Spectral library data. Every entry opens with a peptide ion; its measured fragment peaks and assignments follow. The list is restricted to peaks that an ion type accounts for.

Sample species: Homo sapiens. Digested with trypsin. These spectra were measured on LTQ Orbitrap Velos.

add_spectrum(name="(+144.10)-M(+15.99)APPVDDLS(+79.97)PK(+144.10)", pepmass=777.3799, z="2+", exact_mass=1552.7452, m_z=np.array([141.102, 145.108, 169.097, 169.134, 197.129, 291.215, 292.145, 294.181, 299.184, 312.156, 335.187, 363.182, 388.268, 409.208, 427.183, 457.290, 498.779, 524.235, 547.305, 570.374, 685.401, 800.428, 822.411, 996.550, 1093.600]), height=np.array([78, 272, 100, 116, 60, 356, 443, 56, 90, 69, 112, 120, 999, 184, 101, 130, 74, 222, 216, 322, 110, 143, 47, 68, 54]), annotation=["int(AP-CO)", "cleaved tag", "int(AP)", "int(PV-CO)", "int(PV)", "y1", "b1", "int(PPV)", "b2-CH4SO", "int(PVD)", "a2", "b2", "y2", "int(PPVD)", "int(PVDD)", "y3-H3PO4", "y8-H3PO4^2+", "int(PPVDD)", "y9-H3PO4^2+", "y4-H3PO4", "y5-H3PO4", "y6-H3PO4", "b7-CH4SO", "y8-H3PO4", "y9-H3PO4"])
P(correct): 99%

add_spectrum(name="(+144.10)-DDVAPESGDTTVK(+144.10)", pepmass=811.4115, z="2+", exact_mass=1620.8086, m_z=np.array([145.107, 199.107, 227.101, 260.135, 291.214, 314.134, 357.153, 375.162, 446.236, 474.230, 486.181, 491.330, 517.272, 545.267, 592.376, 764.423, 851.459]), height=np.array([39, 38, 61, 166, 316, 24, 27, 999, 109, 428, 68, 78, 16, 165, 137, 22, 44]), annotation=["cleaved tag", "int(PE-CO)", "int(PE)", "b1", "y1", "int(PES)", "b2-H2O", "b2", "a3", "b3", "int(PESGD)", "y3", "a4", "b4", "y4", "y6", "y7"])
P(correct): 99%

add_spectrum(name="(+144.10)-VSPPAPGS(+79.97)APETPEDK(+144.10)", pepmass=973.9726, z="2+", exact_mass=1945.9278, m_z=np.array([145.108, 157.097, 169.097, 185.092, 195.113, 216.183, 227.102, 244.179, 264.135, 266.150, 282.145, 291.216, 313.199, 328.151, 331.211, 353.182, 406.243, 410.252, 535.281, 578.348, 596.358, 627.313, 632.339, 733.385, 959.482]), height=np.array([307, 142, 94, 117, 245, 101, 89, 138, 75, 353, 136, 999, 207, 132, 135, 119, 242, 106, 65, 76, 121, 73, 778, 168, 203]), annotation=["cleaved tag", "int(SP-CO)", "int(PA)", "int(SP)", "int(PP)", "a1", "int(PE)", "b1", "int(SPP-H2O)", "int(PPA)", "int(SPP)", "y1", "b2-H2O", "int(PET)", "b2", "int(SPPA)", "y2", "b3-H2O", "y3", "b5-H2O", "b5", "y11-H3PO4^2+", "y4", "y5", "y7"])
P(correct): 85%
Runners-up: (+144.10)-VS(+79.97)PPAPGSAPETPEDK(+144.10) (prob. 10%)